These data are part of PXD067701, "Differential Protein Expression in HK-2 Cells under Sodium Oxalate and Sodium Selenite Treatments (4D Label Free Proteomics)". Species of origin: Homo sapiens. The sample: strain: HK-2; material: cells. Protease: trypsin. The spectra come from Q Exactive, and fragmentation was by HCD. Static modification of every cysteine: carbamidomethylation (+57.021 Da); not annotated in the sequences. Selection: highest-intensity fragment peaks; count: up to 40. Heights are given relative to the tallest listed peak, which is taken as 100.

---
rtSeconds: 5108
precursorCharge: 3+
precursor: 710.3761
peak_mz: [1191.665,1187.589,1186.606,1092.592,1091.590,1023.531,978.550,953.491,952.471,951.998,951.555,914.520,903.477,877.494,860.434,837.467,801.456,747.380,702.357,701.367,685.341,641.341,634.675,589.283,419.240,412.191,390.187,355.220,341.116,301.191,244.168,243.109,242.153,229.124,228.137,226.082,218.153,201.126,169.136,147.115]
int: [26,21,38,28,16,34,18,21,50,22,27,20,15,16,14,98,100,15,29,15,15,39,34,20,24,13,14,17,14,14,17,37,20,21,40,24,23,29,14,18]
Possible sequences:
* NQFQALLQYADPVSAQHAK, secure, 99%
Mods: none | Precursor error: +17.0 ppm | Explained intensity: 49% | Bonds covered: 12 of 18 | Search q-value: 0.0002 | Precursor neutral mass: 2128.106 Da | Peptide ends: one end was not made by the enzyme | Order not shown by the fragments: N1-Q2, Q4-A5, L7-Q8, P12-V13, S14-Q16
Ions assigned: y1 = 147.115 | y2-NH3 = 201.126 | y2 = 218.153 | b2-NH3 = 226.082 | internal LQ = 242.153 | b2 = 243.109 | y3 = 355.220 | b3 = 390.187 | y8^2 = 419.240 | b5 = 589.283 | y6 = 641.341 | b6-NH3 = 685.341 | b6 = 702.357 | y8 = 837.467 | y9 = 952.471 | y10 = 1023.531 | y11 = 1186.606